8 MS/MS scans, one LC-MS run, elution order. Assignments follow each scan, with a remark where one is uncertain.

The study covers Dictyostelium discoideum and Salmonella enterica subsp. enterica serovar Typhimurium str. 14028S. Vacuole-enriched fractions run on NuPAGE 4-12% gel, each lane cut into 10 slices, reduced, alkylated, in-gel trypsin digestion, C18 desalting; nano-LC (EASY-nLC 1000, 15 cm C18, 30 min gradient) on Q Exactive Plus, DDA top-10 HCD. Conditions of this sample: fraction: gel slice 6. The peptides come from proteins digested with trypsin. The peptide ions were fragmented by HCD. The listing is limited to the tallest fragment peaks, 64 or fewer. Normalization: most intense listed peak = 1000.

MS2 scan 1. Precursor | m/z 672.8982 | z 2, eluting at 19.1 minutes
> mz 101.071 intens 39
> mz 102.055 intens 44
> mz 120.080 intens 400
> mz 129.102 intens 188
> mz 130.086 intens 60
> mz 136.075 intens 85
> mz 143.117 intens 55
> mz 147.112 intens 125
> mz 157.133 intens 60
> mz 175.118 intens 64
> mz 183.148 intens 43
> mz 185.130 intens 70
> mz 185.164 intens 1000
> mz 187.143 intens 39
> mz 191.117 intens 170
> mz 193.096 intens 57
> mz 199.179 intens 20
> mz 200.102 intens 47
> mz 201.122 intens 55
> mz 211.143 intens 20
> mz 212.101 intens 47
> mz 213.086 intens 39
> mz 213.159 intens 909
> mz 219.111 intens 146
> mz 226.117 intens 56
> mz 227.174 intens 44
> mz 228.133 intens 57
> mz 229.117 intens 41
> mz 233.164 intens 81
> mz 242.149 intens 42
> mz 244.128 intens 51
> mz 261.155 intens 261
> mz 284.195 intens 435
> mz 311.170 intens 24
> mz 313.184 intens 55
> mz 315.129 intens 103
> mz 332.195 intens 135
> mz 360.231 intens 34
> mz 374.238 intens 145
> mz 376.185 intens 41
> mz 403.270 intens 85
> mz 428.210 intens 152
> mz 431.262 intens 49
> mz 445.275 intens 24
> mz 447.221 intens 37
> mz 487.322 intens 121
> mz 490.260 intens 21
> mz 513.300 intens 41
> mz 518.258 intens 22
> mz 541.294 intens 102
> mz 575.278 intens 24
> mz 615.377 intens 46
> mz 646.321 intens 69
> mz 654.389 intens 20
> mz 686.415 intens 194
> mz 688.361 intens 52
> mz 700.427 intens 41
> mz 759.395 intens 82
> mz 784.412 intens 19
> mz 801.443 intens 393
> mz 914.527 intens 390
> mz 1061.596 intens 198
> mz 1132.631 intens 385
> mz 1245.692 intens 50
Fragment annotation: {"a2": 185.164, "b2": 213.159, "b3": 284.195, "imm F": 120.080, "y7": 801.443, "y8": 914.527, "y10": 1132.631, "y2": 261.155, "y9": 1061.596, "y6": 686.415, "y1-18": 129.102, "internal-AF-28": 191.117, "internal-LDAQ": 428.210, "internal-AF": 219.111, "y3": 374.238, "internal-LAF": 332.195, "y1": 147.112, "y4": 487.322, "internal-DAQ": 315.129, "a4": 403.270, "internal-LA": 185.130, "y1-17": 130.086, "internal-LA-28": 157.133, "internal-LN": 228.133, "internal-LD-28": 201.122, "internal-AQL": 313.184, "y2-17": 244.128, "b4": 431.262, "internal-AQ": 200.102, "y5": 615.377, "internal-LL": 227.174, "internal-QL": 242.149, "internal-LD": 229.117, "internal-FLD": 376.185, "imm Q": 101.071, "internal-AFLD": 447.221, "internal-LAFL": 445.275, "internal-LL-28": 199.179, "y7-17": 784.412}
Top hit: VLAFLDAQLLNK [0.99]
Modifications: none
Formula: C63H105N15O17
Precursor mass error: +0.4 ppm
Matched intensity: 85%
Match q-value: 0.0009
Taxon: Dictyostelium discoideum
Order not shown by the fragments: V1-L2

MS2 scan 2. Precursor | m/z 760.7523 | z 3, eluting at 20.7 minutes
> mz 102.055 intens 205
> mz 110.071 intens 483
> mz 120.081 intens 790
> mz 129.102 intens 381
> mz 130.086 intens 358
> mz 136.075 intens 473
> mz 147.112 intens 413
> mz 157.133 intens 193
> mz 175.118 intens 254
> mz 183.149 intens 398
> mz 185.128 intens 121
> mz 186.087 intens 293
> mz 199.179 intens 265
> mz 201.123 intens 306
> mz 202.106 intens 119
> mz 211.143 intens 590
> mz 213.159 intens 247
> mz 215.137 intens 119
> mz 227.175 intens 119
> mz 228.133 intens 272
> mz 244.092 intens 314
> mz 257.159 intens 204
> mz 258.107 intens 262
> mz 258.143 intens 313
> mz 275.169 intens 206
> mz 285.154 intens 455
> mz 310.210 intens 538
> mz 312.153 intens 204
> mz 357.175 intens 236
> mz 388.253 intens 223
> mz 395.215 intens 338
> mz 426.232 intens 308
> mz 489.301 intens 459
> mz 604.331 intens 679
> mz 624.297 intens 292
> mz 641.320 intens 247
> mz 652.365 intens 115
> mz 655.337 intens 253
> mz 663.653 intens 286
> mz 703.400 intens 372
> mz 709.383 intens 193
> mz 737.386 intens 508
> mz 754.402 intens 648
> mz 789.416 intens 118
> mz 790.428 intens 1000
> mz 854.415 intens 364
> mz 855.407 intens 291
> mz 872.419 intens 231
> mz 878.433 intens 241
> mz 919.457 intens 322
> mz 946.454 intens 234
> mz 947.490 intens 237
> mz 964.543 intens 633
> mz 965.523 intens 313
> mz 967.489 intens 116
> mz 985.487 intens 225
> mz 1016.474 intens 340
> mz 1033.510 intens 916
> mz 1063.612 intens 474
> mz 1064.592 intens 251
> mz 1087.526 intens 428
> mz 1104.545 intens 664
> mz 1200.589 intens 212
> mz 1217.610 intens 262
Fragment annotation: {"y7": 790.428, "y9": 1033.510, "y5": 604.331, "y10": 1104.545, "b7": 754.402, "b9": 964.543, "internal-PL": 211.143, "internal-VPL": 310.210, "b10": 1063.612, "y4": 489.301, "b3": 285.154, "y10-17": 1087.526, "y1": 147.112, "internal-PL-28": 183.149, "y1-18": 129.102, "y6": 703.400, "y1-17": 130.086, "y9-17": 1016.474, "internal-NE": 244.092, "y2-17": 258.143, "internal-AN": 186.087, "b2": 228.133, "internal-NE[+14.0157]": 258.107, "b6": 655.337, "internal-LV": 213.159, "internal-NE[+14.0157]V": 357.175, "y3": 388.253, "y2": 275.169, "imm E": 102.055, "a3": 257.159, "internal-IA-28": 157.133, "internal-IA": 185.128, "internal-TL": 215.137}
Top hit: INGINE[+14.0157]VPLVIANESVDTLQK [0.75]

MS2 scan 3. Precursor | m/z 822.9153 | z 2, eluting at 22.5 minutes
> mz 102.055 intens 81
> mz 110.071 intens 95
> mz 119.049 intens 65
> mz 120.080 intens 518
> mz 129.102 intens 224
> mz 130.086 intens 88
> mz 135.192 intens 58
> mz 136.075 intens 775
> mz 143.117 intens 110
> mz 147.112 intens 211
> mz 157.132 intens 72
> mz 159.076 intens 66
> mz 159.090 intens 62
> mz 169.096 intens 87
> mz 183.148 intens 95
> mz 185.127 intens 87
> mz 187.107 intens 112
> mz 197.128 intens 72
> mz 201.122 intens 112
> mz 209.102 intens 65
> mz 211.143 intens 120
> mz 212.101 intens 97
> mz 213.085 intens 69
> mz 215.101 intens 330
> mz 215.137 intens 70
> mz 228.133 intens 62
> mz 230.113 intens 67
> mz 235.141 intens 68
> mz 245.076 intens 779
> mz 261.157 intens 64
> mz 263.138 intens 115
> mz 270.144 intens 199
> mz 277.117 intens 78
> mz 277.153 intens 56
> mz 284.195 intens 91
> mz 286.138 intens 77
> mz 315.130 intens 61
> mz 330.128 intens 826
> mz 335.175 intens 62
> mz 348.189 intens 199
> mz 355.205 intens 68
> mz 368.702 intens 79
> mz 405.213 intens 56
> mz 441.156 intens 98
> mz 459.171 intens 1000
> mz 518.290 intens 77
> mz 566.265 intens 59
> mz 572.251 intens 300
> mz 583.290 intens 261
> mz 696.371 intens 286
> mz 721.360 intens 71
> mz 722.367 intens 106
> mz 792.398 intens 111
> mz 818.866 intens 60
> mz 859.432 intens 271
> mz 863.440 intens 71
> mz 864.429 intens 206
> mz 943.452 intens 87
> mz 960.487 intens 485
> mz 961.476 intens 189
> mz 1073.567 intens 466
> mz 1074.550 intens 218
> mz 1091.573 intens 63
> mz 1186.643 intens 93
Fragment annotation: {"b4": 459.171, "b3": 330.128, "internal-DE": 245.076, "imm Y": 136.075, "y8": 960.487, "y9": 1073.567, "b2": 215.101, "b5": 572.251, "y6": 696.371, "y7": 859.432, "y5": 583.290, "y1-18": 129.102, "y1": 147.112, "a2": 187.107, "y2-17": 201.122, "b4-18": 441.156, "imm H": 110.071, "y10": 1186.643, "y1-17": 130.086, "y8-17": 943.452, "imm E": 102.055, "internal-LT-18": 197.128, "internal-LT": 215.137, "y3": 355.205, "internal-HA": 209.102, "internal-IN": 228.133, "y5-17": 566.265, "internal-YI": 277.153}
Top hit: [+27.9949]-SVDELLTYINNHAK [0.80] / S[+27.9949]VDELLTYINNHAK [0.10]
Taxon: Dictyostelium discoideum

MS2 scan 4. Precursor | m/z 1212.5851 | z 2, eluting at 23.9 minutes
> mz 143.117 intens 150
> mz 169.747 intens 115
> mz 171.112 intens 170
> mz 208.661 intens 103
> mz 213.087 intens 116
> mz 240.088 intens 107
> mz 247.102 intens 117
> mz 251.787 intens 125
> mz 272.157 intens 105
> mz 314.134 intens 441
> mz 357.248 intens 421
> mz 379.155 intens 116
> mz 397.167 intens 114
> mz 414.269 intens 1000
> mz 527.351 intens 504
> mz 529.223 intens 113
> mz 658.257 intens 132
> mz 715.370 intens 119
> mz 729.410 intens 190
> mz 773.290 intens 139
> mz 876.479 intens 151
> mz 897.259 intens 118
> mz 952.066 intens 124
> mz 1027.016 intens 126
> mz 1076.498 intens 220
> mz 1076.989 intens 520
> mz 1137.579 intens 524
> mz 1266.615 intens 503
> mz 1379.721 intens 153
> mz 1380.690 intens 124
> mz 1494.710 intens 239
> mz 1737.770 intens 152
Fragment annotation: {"y4": 414.269, "y10": 1137.579, "y5": 527.351, "y11": 1266.615, "internal-TPD": 314.134, "y3": 357.248, "y19^2": 1076.498, "y7": 729.410, "b2": 171.112, "y12": 1379.721, "y8": 876.479, "a2": 143.117, "internal-PD": 213.087, "internal-PDTTN": 529.223, "b3": 272.157}
Top hit: GLTPDTTNEDLENFFSDIGPLK as its M+1 isotope [0.90]
Modifications: none
Formula: C107H163N25O39
Matched intensity: 65%
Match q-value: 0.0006
Taxon: Dictyostelium discoideum
Order not shown by the fragments: G1-L2, P4-D10, N13-F14, S16-D17, P20-K22

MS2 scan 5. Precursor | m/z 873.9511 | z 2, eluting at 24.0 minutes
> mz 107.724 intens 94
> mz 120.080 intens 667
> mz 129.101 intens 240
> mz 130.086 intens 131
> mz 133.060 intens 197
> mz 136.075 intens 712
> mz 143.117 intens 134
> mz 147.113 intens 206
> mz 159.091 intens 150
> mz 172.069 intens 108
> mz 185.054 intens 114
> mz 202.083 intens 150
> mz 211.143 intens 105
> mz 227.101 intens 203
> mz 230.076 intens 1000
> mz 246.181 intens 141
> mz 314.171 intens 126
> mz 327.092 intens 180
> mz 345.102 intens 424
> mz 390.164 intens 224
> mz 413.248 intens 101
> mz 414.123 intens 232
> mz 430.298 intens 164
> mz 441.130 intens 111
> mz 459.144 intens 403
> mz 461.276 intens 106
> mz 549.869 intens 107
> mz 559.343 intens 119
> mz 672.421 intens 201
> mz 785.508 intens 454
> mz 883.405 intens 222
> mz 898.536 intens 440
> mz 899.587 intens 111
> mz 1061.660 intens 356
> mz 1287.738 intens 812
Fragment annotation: {"b2": 230.076, "y11": 1287.738, "imm Y": 136.075, "y7": 785.508, "b3": 345.102, "b4": 459.144, "y9": 1061.660, "y1-18": 129.101, "internal-PEY": 390.164, "y1": 147.113, "internal-PE": 227.101, "y6": 672.421, "b3-18": 327.092, "y4": 430.298, "a2": 202.083, "y2": 246.181, "y1-17": 130.086, "internal-LEA": 314.171, "y5": 559.343, "b4-18": 441.130}
Top hit: NDDNPEYILLEALVK as its M+1 isotope [0.99]
Modifications: none
Formula: C78H124N18O27
Matched intensity: 69%
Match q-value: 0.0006
Taxon: Dictyostelium discoideum
Order not shown by the fragments: N1-D2, P5-E6, Y7-I8, A12-L13

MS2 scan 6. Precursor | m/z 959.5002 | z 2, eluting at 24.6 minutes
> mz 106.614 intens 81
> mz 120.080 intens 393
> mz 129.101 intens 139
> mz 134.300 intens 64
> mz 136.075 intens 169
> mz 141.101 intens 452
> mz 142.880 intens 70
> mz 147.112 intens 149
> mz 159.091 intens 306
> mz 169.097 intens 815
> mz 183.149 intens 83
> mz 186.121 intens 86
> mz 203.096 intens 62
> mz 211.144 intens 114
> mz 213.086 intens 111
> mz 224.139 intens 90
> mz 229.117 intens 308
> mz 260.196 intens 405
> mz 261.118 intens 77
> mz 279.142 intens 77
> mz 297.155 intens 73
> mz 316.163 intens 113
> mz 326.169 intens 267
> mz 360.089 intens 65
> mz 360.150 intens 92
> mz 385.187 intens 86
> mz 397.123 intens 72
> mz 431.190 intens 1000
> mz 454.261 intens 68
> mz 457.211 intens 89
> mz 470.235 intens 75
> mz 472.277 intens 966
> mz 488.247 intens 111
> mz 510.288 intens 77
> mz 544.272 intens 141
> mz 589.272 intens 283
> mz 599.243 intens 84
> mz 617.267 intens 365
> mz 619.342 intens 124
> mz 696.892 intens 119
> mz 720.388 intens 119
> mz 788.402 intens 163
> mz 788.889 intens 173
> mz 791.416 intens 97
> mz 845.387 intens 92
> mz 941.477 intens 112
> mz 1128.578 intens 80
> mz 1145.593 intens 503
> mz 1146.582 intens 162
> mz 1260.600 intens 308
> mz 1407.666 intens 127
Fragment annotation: {"internal-PAFD": 431.190, "y4": 472.277, "y10": 1145.593, "y2": 260.196, "imm F": 120.080, "internal-PAFDW": 617.267, "b2": 229.117, "imm W": 159.091, "internal-DIP": 326.169, "y14^2": 788.402, "y1": 147.112, "y1-18": 129.101, "y5": 619.342, "y6": 720.388, "internal-PAF": 316.163, "internal-PAATF": 488.247, "y10-17": 1128.578, "b5": 510.288, "y4-18": 454.261}
Top hit: LDIPAFDWPAATFPDLK as its M+1 isotope [0.90]
Modifications: none
Formula: C93H133N19O25
Matched intensity: 55%
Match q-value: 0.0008
Taxon: Dictyostelium discoideum
Order not shown by the fragments: L1-D2, P4-A5, F6-D7, W8-A11, P14-D15

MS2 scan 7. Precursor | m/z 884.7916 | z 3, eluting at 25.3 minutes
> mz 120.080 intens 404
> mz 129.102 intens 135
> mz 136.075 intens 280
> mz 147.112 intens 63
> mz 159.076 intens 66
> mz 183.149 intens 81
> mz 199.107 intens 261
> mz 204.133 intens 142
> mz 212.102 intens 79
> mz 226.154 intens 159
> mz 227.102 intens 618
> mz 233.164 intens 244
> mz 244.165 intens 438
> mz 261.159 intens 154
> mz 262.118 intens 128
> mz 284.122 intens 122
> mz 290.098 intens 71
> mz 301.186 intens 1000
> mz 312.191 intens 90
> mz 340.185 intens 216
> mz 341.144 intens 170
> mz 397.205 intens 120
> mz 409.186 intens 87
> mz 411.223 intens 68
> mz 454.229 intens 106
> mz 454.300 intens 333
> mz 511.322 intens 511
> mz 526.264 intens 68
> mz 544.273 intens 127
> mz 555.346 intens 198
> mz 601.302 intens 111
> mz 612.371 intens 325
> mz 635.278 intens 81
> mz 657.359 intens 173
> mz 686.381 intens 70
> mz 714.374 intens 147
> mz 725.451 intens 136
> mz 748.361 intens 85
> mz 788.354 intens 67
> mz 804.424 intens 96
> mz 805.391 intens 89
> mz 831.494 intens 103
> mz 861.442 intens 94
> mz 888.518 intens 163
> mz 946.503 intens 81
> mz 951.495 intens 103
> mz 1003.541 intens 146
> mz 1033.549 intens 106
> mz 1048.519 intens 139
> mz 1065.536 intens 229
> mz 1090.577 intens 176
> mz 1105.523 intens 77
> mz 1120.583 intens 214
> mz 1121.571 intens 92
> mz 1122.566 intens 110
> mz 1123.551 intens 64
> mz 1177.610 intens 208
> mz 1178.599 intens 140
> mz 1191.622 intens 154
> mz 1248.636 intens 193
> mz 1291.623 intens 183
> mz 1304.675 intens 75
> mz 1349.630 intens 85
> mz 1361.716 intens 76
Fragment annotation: no ion series assigned
Top hit: no peptide assigned

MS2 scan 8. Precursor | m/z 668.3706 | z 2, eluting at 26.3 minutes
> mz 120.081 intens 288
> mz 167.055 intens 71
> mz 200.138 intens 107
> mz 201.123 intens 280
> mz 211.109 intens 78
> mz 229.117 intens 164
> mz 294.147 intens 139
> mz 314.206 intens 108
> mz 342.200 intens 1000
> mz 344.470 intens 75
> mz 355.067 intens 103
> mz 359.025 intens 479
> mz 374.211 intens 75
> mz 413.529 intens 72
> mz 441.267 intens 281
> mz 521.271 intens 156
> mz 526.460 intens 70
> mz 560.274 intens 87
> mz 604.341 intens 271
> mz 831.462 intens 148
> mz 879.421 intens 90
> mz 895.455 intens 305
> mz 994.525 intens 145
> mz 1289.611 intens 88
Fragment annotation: {"b3": 342.200, "y8": 895.455, "imm F": 120.081, "b4": 441.267, "a2": 201.123, "y6-64": 604.341, "b2": 229.117, "y5": 521.271, "y8-64": 831.462, "y9": 994.525, "y2": 294.147, "a3": 314.206, "b2-18": 211.109}
Top hit: [+27.9949]-SILVNIFGGIM[+15.9949]K [0.35]